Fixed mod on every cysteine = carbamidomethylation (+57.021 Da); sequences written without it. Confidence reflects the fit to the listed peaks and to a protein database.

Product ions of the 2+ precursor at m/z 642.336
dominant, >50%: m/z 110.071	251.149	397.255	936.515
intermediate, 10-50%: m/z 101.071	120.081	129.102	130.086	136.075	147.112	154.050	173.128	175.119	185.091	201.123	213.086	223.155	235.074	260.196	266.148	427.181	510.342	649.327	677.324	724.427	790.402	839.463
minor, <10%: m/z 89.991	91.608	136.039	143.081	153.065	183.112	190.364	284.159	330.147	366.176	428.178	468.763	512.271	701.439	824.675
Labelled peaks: y(1) +K at 147.112 | y(2) +L at 260.196 | y(3) +H at 397.255 | y(4) +L at 510.342 | y(6) +VD at 724.427 | y(7) +D at 839.463 | y(8) +P at 936.515 | y(8)++ at 468.763 | b(2) +IS at 201.123 | y(1)-H2O at 129.102 | y(1)-NH3 at 130.086 | b(2)-H2O at 183.112 | b(3)-CH4SO at 284.159 | b(3)-H2O at 330.147 | a(2) at 173.128 | internal PD-CO at 185.091 | internal PD at 213.086 | internal LH-CO at 223.155 | internal SM[Oxidation] at 235.074 | internal LH at 251.149 | internal DLH at 366.176 | internal PDVD at 427.181 | internal PDVDLH at 677.324 | imm H at 110.071
Match: ISM[Oxidation]PDVDLHLK, very strong
PTMs: oxidation on M3; Formula: C56H94N14O18S; Monoisotopic mass: 1282.6591 Da; Residues whose order the peaks leave open: I1-S2, V6-D7

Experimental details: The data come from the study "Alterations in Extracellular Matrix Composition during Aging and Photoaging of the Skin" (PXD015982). Species sampled: Homo sapiens. Sample details: material: skin, inner arm (sun-protected). The protease used was trypsin. Instrument of acquisition: LTQ Orbitrap Velos.